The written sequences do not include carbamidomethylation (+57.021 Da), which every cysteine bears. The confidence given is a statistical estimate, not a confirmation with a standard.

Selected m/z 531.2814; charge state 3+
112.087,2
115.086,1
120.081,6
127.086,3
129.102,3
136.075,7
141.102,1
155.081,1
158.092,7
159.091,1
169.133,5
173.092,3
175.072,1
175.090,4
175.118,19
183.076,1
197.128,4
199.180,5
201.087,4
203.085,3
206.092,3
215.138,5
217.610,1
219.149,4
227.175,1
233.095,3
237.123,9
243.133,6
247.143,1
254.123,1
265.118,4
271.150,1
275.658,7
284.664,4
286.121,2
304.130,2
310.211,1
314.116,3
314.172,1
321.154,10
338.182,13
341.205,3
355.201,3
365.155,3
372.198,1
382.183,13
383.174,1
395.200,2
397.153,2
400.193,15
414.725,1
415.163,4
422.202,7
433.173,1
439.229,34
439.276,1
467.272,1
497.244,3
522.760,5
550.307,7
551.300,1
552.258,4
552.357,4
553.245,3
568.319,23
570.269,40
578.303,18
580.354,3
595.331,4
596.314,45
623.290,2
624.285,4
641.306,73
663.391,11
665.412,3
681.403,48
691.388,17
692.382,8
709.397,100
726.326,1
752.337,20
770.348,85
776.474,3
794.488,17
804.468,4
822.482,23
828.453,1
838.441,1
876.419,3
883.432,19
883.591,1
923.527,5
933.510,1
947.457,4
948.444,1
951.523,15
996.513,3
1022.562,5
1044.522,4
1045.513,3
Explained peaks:
mz,ion
175.118,y1 +R
338.182,y2 +Y
439.229,y3 +T
570.269,y4 +M
641.306,y5 +A
321.154,y5^2+
770.348,y6 +E
883.432,y7 +I
996.513,y8 +L
400.193,b3 +ENR
497.244,b4 +P
596.314,b5 +V
709.397,b6 +L
355.201,b6^2+
822.482,b7 +I
951.523,b8 +E
1022.562,b9 +A
158.092,y1-NH3
422.202,y3-NH3
552.258,y4-H2O
553.245,y4-NH3
623.290,y5-H2O
624.285,y5-NH3
752.337,y6-H2O
382.183,b3-H2O
578.303,b5-H2O
691.388,b6-H2O
804.468,b7-H2O
933.510,b8-H2O
372.198,a3
568.319,a5
681.403,a6
794.488,a7
923.527,a8
169.133,internal-PV-CO
173.092,internal-EA-CO
175.090,internal-AM-CO
183.076,internal-EA-H2O
197.128,internal-PV
199.180,internal-LI-CO
201.087,internal-EA
203.085,internal-AM
215.138,internal-IE-CO
227.175,internal-LI
233.095,internal-MT
237.123,internal-TY-CO
243.133,internal-IE
265.118,internal-TY
271.150,internal-NR
286.121,internal-AMT-H2O
304.130,internal-AMT
310.211,internal-PVL
314.172,internal-IEA
433.173,internal-EAMT
467.272,internal-NRPV
112.087,imm. R-NH3
136.075,imm. Y
Peptide matches:
#1 ENRPVLIEAMTYR - confident
PTMs: none
Chemical formula: C69H114N20O21S
Cleavages seen: 10 of 12
Neutral mass: 1590.822 Da

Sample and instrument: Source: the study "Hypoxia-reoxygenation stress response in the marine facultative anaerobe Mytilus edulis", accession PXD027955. The biological material was derived from Mytilus edulis. Sample conditions: material: digestive gland mitochondria; extract: phosphoprotein enrichment; treatment: hypoxia-reoxygenation (10 min anoxia, 15 min reoxygenation). Digestion protease: trypsin. The peptides were measured on Q Exactive.